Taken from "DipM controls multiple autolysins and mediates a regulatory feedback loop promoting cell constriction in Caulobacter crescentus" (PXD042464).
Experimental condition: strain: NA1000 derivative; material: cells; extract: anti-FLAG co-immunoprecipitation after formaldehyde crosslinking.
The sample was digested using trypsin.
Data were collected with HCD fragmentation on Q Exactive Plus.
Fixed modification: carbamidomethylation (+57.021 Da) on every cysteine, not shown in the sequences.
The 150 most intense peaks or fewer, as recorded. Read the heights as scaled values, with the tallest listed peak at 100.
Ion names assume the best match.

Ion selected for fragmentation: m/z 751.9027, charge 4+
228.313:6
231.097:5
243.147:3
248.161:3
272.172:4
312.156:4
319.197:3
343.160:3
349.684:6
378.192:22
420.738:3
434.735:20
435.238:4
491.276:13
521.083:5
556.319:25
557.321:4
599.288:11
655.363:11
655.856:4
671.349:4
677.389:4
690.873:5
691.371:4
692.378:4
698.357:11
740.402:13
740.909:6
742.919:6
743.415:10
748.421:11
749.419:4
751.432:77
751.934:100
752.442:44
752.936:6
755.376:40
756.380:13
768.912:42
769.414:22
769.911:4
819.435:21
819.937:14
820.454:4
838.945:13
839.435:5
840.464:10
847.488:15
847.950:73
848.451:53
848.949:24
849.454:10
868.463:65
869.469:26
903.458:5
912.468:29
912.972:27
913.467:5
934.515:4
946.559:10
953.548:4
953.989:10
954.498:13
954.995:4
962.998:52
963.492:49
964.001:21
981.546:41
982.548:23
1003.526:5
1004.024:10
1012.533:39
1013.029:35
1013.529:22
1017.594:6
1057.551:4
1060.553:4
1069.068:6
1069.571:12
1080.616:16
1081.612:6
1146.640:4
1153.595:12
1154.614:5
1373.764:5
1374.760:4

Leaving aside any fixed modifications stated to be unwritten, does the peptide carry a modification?
Nope.

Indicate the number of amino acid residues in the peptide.
It has 29 residues.

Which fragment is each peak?
y2 +PR = 272.172 | y4(2+) +NV = 243.147 | y5 +A = 556.319 | y6 +D = 671.349 | y11 = 1153.595 | y12(2+) +R = 655.363 | y13(2+) +A = 690.873 | y14(2+) +V = 740.402 | y15(2+) +G = 768.912 | y16(2+) +T = 819.435 | y17(2+) +G = 847.950 | y18(2+) +E = 912.468 | y19(2+) +T = 962.998 | y20(2+) +V = 1012.533 | y21(2+) +I = 1069.068 | b5 = 599.288 | b6 +V = 698.357 | b6(2+) = 349.684 | b7 +G = 755.376 | b7(2+) = 378.192 | b8 +L = 868.463 | b8(2+) = 434.735 | b9 +I = 981.546 | b9(2+) = 491.276 | b10 +V = 1080.616 | b12(2+) +TE = 655.856 | y17-18(2+) = 838.945 | y18-18(2+) = 903.458 | y19-18(2+) = 953.989 | y19-17(2+) = 954.498 | y20-18(2+) = 1003.526 | y20-17(2+) = 1004.024 | y21-17(2+) = 1060.553 | b17-18(2+) = 839.435 | a8 = 840.464 | a9 = 953.548 | int(TE) = 231.097 | int(LND) = 343.160 | b8(2+) iso1 = 435.238 | y5 iso1 = 557.321 | y13(2+) iso1 = 691.371 | y14(2+) iso1 = 740.909 | b7 iso1 = 756.380 | y15(2+) iso1 = 769.414 | y15(2+) iso2 = 769.911 | y16(2+) iso1 = 819.937 | y17(2+) iso1 = 848.451 | y17(2+) iso2 = 848.949 | y17(2+) iso3 = 849.454 | b8 iso1 = 869.469 | y18(2+) iso1 = 912.972 | y18(2+) iso2 = 913.467 | y19-17(2+) iso1 = 954.995 | y19(2+) iso1 = 963.492 | y19(2+) iso2 = 964.001 | b9 iso1 = 982.548 | y20(2+) iso1 = 1013.029 | y20(2+) iso2 = 1013.529 | y21(2+) iso1 = 1069.571 | b10 iso1 = 1081.612

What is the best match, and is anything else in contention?
RAENQVGLIVTEGTGVARPASLNDANVPR, 99%
Another precursor seems to contribute: KNLEAVVASVTAATK (2+, m/z 751.43): y2 = 248.161 | y3 = 319.197 | y8 = 748.421 | y9 = 847.488 | y10 = 946.559 | y11 = 1017.594 | y12 = 1146.640 | y14 = 1373.764